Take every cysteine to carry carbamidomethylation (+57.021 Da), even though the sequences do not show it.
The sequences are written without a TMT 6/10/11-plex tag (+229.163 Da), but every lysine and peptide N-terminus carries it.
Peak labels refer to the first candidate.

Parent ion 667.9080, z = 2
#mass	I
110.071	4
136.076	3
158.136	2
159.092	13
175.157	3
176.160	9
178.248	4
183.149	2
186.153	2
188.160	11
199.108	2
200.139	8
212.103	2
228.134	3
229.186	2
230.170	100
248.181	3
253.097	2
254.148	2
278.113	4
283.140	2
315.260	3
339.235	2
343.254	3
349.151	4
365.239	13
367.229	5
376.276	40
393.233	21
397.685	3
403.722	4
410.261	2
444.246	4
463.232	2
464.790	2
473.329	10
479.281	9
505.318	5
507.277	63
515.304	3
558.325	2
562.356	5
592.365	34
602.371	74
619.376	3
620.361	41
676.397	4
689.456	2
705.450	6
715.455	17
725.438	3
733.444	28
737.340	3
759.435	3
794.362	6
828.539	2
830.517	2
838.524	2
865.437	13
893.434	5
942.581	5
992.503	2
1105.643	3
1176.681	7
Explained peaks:
376.276	y1 +K
505.318	y2 +E
602.371	y3 +P
715.455	y4 +L
828.539	y5 +L
942.581	y6 +N
393.233	b1 +Y
507.277	b2 +N
620.361	b3 +L
733.444	b4 +L
365.239	a1
479.281	a2
592.365	a3
705.450	a4
200.139	int(NL-28)
228.134	int(NL)
136.076	imm Y
230.170	tag ion
Ranked matches:
1. YNLLPEK (confidence 0.50)
2. YNILPEK (confidence 0.50)
Measured neutral mass: 1333.801 Da

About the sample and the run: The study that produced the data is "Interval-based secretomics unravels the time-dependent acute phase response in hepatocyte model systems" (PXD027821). Taxon: Homo sapiens. The sample was digested using trypsin. Instrument used: Q Exactive.